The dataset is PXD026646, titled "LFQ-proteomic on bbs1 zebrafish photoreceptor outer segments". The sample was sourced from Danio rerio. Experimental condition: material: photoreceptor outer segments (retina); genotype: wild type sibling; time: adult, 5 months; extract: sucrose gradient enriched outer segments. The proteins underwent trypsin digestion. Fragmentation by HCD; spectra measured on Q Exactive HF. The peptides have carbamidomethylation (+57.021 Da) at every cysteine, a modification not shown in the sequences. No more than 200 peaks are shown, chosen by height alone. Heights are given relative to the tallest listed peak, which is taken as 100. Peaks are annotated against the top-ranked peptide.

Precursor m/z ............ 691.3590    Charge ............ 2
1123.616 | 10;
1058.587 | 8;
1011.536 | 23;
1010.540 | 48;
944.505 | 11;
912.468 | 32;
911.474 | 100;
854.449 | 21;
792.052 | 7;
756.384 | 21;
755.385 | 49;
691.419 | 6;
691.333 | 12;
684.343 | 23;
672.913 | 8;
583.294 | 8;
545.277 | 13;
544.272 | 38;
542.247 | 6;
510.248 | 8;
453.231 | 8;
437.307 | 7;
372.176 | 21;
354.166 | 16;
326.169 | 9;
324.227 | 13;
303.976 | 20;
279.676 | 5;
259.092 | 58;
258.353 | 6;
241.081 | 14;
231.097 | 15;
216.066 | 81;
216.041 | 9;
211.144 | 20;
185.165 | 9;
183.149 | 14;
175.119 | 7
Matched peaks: 175.119 y1 +R, 583.294 y4 +FFN, 684.343 y5 +T, 755.385 y6 +A, 854.449 y7 +V, 911.474 y8 +G, 1010.540 y9 +V, 1123.616 y10 +I, 259.092 b2 +EE, 372.176 b3 +I, 241.081 b2-H2O, 354.166 b3-H2O, 453.231 b4-H2O, 510.248 b5-H2O, 231.097 a2, 756.384 y6 M+1, 1011.536 y9 M+1
Best match: EEIVGVATFFNR
Match probability: 99%
Molecular formula: C63H96N16O19 | Calculated monoisotopic mass: 1380.7038 Da | Error: -0.2 ppm | Explained intensity: 57% | Cleavages seen: 8 of 11 | Source protein: Phosphodiesterase (pde6c, Q6P4P8) | Position in protein: 393-404 | Precursor neutral mass: 1380.703 Da | Stretches of unproven order: F9-N11